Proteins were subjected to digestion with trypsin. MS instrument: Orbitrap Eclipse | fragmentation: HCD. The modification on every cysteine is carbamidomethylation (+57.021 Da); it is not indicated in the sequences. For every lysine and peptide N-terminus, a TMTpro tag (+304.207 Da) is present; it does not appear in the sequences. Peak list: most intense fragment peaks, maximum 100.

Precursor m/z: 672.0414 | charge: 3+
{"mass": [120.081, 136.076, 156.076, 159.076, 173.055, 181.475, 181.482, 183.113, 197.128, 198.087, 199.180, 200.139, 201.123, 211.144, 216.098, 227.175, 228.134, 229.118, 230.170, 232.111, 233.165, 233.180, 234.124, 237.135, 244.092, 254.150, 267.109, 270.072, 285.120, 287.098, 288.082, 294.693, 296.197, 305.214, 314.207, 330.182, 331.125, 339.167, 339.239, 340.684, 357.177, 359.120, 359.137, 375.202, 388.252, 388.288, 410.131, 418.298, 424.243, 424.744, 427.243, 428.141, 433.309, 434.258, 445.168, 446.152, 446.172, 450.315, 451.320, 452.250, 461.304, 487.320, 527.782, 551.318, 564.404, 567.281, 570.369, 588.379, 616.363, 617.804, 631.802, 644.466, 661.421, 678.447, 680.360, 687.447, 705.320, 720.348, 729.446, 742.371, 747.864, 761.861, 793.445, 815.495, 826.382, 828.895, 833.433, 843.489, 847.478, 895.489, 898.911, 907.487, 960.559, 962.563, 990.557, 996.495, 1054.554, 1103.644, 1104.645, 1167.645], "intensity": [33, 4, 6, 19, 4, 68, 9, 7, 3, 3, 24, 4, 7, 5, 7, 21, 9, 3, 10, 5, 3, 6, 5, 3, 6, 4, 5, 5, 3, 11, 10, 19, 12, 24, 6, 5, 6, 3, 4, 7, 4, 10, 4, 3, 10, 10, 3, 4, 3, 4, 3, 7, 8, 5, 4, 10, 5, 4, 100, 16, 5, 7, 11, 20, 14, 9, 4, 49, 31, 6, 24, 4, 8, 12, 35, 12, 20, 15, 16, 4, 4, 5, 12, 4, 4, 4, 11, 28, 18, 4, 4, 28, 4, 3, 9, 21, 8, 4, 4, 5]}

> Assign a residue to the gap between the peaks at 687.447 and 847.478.
Subtraction gives 160.031, which matches the residue mass of cysteine (C) with carbamidomethylation (160.031).

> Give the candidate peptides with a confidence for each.
M(+15.99)VEINFLCVHK
Confidence: 0.99

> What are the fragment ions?
imm(F) 120.081, y2^2+ 294.693, intact tag 305.214, EIN-H2O internal 339.167, EIN internal 357.177, INF internal 375.202, y4^2+ 424.243, y4^2+ iso1 424.744, y1-H2O 433.309, y1 451.320, b1 452.250, b2-CH4SO 487.320, b2 551.318, y2-H2O 570.369, y2 588.379, b3-CH4SO 616.363, b3 680.360, y3 687.447, b4-CH4SO 729.446, b4 793.445, b5-CH4SO 843.489, y4 847.478, b5 907.487, y5 960.559, b6-CH4SO 990.557, b6 1054.554, b7-CH4SO 1103.644, b7-CH4SO iso1 1104.645, b7 1167.645

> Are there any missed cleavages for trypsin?
There are none.